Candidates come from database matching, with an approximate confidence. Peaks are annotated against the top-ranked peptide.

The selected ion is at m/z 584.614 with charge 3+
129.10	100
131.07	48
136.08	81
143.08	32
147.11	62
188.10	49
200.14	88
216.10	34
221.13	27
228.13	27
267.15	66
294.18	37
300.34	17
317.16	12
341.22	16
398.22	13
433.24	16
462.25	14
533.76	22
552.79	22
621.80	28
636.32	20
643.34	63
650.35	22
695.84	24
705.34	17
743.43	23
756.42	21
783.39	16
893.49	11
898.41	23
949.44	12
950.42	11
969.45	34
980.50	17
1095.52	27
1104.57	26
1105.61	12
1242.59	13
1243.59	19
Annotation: [(129.10, "y1-H2O"), (147.11, "y1"), (188.10, "a2"), (216.10, "b2"), (294.18, "y2"), (317.16, "y5-NH3²⁺"), (433.24, "y7²⁺"), (621.80, "y10²⁺"), (650.35, "y5"), (980.50, "y8"), (1095.52, "y9"), (1242.59, "y10"), (1243.59, "y10 M+1")]
Suggested sequence: NTFFFDDSKENIFK, probability 99%
Bond coverage: 8 of 13
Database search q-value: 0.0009
Organism: Plasmodium falciparum
Neutral mass: 1750.820 Da

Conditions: The specimen is from Plasmodium falciparum 3D7. Experimental condition: strain: 3D7. The enzyme used for digestion was trypsin. Instrument used: Q Exactive HF-X. Fragmentation used: HCD.